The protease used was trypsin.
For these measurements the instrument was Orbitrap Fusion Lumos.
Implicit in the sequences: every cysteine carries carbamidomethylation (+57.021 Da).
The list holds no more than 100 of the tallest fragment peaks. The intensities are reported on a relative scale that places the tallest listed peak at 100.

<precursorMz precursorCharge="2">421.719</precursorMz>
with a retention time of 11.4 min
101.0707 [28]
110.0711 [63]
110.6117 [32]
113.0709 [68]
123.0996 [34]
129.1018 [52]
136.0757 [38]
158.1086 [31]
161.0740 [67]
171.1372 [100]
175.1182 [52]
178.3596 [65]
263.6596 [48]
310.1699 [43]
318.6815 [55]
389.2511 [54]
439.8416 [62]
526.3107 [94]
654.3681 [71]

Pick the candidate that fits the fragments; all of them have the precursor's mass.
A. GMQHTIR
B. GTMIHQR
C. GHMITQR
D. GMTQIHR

GMQHTIR (A). Matching the b and y ions to the spectrum gives 5 for A, 1 for B, 1 for C and 2 for D.

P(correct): 0.98
Annotated peaks: 101.0707 -> Q immonium; 110.0711 -> H immonium; 161.0740 -> a2; 175.1182 -> y1; 263.6596 -> y4^2; 318.6815 -> y5-H2O^2; 389.2511 -> y3; 526.3107 -> y4; 654.3681 -> y5